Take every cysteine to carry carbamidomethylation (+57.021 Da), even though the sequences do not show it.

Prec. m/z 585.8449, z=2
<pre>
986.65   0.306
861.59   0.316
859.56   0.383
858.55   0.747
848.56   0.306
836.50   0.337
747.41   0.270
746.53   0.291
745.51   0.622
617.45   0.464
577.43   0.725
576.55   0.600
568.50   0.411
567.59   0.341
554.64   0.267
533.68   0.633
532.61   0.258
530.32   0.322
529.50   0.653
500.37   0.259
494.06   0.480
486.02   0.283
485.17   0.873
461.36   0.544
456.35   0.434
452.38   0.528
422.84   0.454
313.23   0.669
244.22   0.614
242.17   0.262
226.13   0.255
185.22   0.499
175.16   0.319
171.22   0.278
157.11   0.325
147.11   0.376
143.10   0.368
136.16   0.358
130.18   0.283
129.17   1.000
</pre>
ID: LAQIQSGKTPK, 99%
PTMs: none; Elemental formula: C51H91N15O16; Intensity explained: 43%; Bond coverage: 7 of 10; Protein match: Uncharacterized protein (A0A913X9N1); Location: 279-289; Protein's organism: Exaiptasia diaphana; Measured neutral mass: 1169.675 Da
Ion assignments: y1-H2O (129.17) | y1 (147.11) | a2 (157.11) | b2 (185.22) | y2-H2O (226.13) | y2 (244.22) | b3 (313.23) | y9^2 (494.06) | y10^2 (529.50) | y6 (617.45) | y7 (745.51) | y7 iso1 (746.53) | y8 (858.55) | y8 iso1 (859.56) | y9 (986.65)

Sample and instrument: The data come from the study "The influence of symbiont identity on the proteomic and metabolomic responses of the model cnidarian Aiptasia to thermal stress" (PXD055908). Taxonomy: Exaiptasia diaphana. Peptides were produced with trypsin as the protease. MS2 spectra: HCD, acquired on Orbitrap Fusion Lumos. MS2 resolution: low (0.5 m/z tolerance).